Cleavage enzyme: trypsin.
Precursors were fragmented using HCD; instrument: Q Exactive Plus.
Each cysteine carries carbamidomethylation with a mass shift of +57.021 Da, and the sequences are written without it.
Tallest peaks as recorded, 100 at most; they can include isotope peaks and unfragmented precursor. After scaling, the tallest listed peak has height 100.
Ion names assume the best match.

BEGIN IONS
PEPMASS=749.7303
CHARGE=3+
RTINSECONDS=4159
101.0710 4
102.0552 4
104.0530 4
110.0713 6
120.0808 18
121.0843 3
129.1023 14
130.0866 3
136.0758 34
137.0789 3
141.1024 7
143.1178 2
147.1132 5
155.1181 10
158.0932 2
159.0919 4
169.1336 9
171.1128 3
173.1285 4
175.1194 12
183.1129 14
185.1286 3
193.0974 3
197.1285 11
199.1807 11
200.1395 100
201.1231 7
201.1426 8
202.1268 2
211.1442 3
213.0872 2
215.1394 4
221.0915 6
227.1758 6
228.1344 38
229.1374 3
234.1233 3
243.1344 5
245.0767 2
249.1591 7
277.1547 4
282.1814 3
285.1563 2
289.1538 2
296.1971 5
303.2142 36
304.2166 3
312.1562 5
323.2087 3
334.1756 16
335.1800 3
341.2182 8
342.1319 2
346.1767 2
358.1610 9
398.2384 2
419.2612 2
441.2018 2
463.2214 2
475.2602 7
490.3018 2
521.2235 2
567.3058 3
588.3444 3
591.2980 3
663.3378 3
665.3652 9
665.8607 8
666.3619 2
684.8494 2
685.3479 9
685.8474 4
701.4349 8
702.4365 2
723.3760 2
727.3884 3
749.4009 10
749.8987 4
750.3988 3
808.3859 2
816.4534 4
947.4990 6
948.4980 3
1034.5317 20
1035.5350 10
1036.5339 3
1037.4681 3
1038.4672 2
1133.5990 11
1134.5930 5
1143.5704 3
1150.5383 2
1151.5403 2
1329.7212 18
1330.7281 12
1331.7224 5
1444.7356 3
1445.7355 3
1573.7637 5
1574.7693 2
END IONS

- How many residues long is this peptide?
  Residue count: 20.

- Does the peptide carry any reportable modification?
  No modification to report.

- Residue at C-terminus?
  R (arginine).

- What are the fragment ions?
  175.1194 is y1+ +R, 303.2142 is y2+ +K, 475.2602 is y4+ +GD, 588.3444 is y5+ +I, 701.4349 is y6+ +L, 816.4534 is y7+ +D, 947.4990 is y8+ +M, 1034.5317 is y9+ +S, 1133.5990 is y10+ +V, 567.3058 is y10++, 1329.7212 is y12+ +PV, 665.3652 is y12++, 1444.7356 is y13+ +D, 1573.7637 is y14+ +E, 228.1344 is b2+ +NI, 341.2182 is b3+ +L, 398.2384 is b4+ +G, 158.0932 is y1-NH3+, 323.2087 is b3-H2O+, 200.1395 is a2+, 143.1178 is int LG-CO, 169.1336 is int PV-CO, 171.1128 is int LG, 193.0974 is int GY-CO, 197.1285 is int PV, 199.1807 is int IL-CO, 213.0872 is int DP, 215.1394 is int IE-CO, 221.0915 is int GY, 227.1758 is int IL, 243.1344 is int IE, 245.0767 is int ED, 249.1591 is int YI-CO, 277.1547 is int YI, 296.1971 is int PVV, 312.1562 is int DPV, 334.1756 is int LGY, 342.1319 is int EDP, 358.1610 is int IED, 463.2214 is int GYIE, 521.2235 is int YIED, 102.0552 is immonium E, 104.0530 is immonium M, 136.0758 is immonium Y, 137.0789 is immonium Y isotope, 201.1426 is a2+ isotope, 229.1374 is b2+ isotope, 304.2166 is y2+ isotope, 335.1800 is int LGY isotope, 665.8607 is y12++ isotope, 666.3619 is y12++ 2nd isotope, 702.4365 is y6+ isotope, 948.4980 is y8+ isotope, 1035.5350 is y9+ isotope, 1036.5339 is y9+ 2nd isotope, 1134.5930 is y10+ isotope, 1330.7281 is y12+ isotope, 1331.7224 is y12+ 2nd isotope, 1445.7355 is y13+ isotope, 1574.7693 is y14+ isotope

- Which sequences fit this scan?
  1. NILGYIEDPVVSMDLIGDKR, secure, 99%

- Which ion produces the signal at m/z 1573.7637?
  The ion y14+ accounts for m/z 1573.7637: the last 14 residues (EDPVVSMDLIGDKR), charge 1+.

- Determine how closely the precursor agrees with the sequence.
  Calculation gives m/z 749.7278, hence an error of +3.3 ppm.